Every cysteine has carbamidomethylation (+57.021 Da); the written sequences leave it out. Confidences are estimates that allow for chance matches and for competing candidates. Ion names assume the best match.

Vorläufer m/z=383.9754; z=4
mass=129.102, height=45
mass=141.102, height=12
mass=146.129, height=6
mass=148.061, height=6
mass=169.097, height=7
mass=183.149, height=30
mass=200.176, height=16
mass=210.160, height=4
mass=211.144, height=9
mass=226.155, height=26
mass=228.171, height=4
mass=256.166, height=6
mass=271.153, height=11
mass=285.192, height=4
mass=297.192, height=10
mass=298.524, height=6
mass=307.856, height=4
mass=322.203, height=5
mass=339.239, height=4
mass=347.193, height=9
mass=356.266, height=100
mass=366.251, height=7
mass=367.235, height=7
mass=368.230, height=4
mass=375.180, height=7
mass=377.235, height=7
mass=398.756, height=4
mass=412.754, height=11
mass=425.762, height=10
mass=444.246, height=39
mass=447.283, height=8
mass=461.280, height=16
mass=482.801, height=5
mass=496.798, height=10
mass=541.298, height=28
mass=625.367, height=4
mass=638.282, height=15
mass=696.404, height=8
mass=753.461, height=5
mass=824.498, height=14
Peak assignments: 148.061 (y1 +E); 347.193 (y3 +KA); 444.246 (y4 +P); 541.298 (y5 +P); 271.153 (y5++); 169.097 (b2 +AP); 297.192 (b3 +K); 368.230 (b4 +A); 753.461 (b7 +KKE); 377.235 (b7++); 824.498 (b8 +A); 412.754 (b8++); 461.280 (b9++ +P); 307.856 (b9+++); 496.798 (b10++ +A); 141.102 (a2)
First choice: APKAKKEAPAPPKAE (99%)
Molecular formula: C69H117N19O20
Monoisotopic mass: 1531.8722 Da
Mass error: +0.2 ppm
Explained intensity: 36%
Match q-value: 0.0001
Organism: Homo sapiens
Stretches of unproven order: A1-P2, K5-E7, K13-A14

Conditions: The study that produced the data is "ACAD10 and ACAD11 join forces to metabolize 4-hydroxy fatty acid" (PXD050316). organism=Homo sapiens. The peptides result from digestion with Glu-C. Which instrument and fragmentation? Orbitrap Fusion Lumos and HCD.